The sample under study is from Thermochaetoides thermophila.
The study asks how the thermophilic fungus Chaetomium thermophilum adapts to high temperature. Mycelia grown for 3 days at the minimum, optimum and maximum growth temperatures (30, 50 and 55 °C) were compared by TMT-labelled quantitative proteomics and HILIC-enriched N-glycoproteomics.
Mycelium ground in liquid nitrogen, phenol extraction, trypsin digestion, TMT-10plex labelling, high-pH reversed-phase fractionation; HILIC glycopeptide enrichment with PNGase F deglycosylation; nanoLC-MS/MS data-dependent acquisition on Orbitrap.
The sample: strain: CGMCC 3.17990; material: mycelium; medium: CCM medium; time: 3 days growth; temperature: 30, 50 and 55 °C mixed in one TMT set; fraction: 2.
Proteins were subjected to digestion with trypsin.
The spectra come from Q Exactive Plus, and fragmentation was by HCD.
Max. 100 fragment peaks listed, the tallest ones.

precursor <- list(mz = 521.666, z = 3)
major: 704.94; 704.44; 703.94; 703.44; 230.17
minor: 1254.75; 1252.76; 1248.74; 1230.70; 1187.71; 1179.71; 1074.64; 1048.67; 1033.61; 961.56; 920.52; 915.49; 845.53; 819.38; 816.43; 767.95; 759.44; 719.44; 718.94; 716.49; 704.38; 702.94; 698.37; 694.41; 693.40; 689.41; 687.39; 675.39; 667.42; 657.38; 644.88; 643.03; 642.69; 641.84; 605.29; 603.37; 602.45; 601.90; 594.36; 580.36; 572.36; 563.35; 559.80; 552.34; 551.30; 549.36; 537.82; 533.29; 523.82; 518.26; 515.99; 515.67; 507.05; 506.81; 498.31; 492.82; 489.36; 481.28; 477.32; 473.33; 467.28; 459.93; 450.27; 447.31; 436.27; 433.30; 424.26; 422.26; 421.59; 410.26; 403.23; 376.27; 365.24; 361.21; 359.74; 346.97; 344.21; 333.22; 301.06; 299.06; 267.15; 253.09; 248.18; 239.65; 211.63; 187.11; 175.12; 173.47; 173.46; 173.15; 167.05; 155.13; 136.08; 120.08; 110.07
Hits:
1. (tmt)-MK(tmt)ENLLK(tmt) | 90%
Modified residues: a TMT 6/10/11-plex tag on the N-terminus, a TMT 6/10/11-plex tag on K2 and a TMT 6/10/11-plex tag on K7 | Formula: C62[13C]12H130N13[15N]3O17S | Calculated mass: 1561.9834 Da | Share of listed intensity explained: 18% | Protein's organism: Chaetomium thermophilum | Observed mass: 1561.976 Da | Residues the ladder does not order: none
Marked peaks: 376.27 y1 | 489.36 y2 | 602.45 y3 | 716.49 y4 | 845.53 y5 | 601.90 y6(2+) | 361.21 b1 | 359.74 b2(2+) | 424.26 b3(2+) | 961.56 b4 | 481.28 b4(2+) | 1074.64 b5 | 537.82 b5(2+) | 1187.71 b6 | 594.36 b6(2+) | 333.22 a1 | 515.67 precursor-H2O(3+) | 515.99 precursor-NH3(3+) | 230.17 intact tag